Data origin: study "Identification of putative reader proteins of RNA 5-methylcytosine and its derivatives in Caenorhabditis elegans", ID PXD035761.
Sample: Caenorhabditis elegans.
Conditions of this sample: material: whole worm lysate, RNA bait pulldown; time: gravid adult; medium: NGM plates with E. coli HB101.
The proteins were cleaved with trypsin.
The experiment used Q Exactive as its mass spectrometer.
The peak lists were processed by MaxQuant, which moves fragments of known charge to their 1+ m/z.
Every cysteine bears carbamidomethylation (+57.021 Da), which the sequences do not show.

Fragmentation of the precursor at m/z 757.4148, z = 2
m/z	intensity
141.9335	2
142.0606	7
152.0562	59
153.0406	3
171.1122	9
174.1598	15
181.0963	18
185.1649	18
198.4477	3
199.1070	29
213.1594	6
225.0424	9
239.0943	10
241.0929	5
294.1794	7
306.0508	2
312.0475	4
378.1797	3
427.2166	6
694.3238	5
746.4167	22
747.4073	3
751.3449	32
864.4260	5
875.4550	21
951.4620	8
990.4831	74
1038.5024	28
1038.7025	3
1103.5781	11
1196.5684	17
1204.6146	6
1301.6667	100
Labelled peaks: 171.1122 is internal PT-CO | 181.0963 is internal PT-H2O | 185.1649 is a2 | 199.1070 is internal PT | 213.1594 is b2 | 427.2166 is internal PTIN(deam) | 746.4167 is y8 | 875.4550 is y9 | 990.4831 is y10 | 1204.6146 is y12 | 1301.6667 is y13
Proposed sequence: IVPTIN(deam)EGAGVVTSR - high
Modified residues: deamidation on N6 | Chemical formula: C65H112N18O23 | Monoisotopic mass: 1512.8148 Da | Mass error: +0.2 ppm | Bond coverage: 5 of 14 | Source protein: Acetyl-CoA hydrolase (acer-1, Q18599) | Precursor neutral mass: 1512.815 Da | Stretches of unproven order: I1-V2, T4-I5, G8-R15